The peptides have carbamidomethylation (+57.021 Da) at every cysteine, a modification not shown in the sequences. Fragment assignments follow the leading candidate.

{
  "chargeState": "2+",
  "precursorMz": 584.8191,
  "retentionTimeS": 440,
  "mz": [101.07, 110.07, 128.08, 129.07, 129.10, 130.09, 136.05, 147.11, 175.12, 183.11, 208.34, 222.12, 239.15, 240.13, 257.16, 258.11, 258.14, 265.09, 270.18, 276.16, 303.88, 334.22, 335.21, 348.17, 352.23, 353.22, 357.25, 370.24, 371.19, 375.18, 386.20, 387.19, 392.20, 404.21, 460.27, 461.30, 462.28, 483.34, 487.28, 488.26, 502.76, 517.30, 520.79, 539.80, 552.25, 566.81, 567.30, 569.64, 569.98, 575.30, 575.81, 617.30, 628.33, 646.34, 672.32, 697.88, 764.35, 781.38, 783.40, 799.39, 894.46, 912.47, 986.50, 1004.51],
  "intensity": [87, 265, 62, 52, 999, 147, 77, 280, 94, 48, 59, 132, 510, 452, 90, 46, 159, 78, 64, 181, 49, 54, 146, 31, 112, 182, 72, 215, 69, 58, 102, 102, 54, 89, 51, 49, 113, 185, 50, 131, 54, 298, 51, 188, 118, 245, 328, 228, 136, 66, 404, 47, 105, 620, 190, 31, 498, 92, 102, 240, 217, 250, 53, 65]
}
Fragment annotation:
| m/z | ion |
|---|---|
| 147.11 | y1 +K |
| 276.16 | y2 +E |
| 404.21 | y3 +Q |
| 517.30 | y4 +L |
| 646.34 | y5 +E |
| 799.39 | y6 +H[+15.9949] |
| 912.47 | y7 +L |
| 520.79 | y8(2+) +K |
| 257.16 | b2 +QK |
| 370.24 | b3 +L |
| 129.10 | y1-H2O |
| 130.09 | y1-NH3 |
| 258.14 | y2-H2O |
| 386.20 | y3-H2O |
| 387.19 | y3-NH3 |
| 628.33 | y5-H2O |
| 781.38 | y6-H2O |
| 894.46 | y7-H2O |
| 239.15 | b2-H2O |
| 240.13 | b2-NH3 |
| 352.23 | b3-H2O |
| 353.22 | b3-NH3 |
| 1004.51 | b8-H2O |
| 502.76 | b8-H2O(2+) |
| 101.07 | a1 |
| 575.81 | precursor-H2O(2+) |
| 258.11 | int(QE) |
| 371.19 | int(ELQ) |
| 110.07 | imm(H) |
Assignment: QKLH[+15.9949]ELQEK
Confidence: more likely than not
Observed mass: 1167.624 Da

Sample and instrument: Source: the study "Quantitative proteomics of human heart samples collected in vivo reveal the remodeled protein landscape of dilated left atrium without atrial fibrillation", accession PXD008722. Organism of origin: Homo sapiens. Recorded for this sample: material: right atrium biopsy; clinical group: mitral valve regurgitation; fraction: 3. The peptides come from proteins digested with trypsin. Acquisition details: instrument Q Exactive, fragmentation HCD.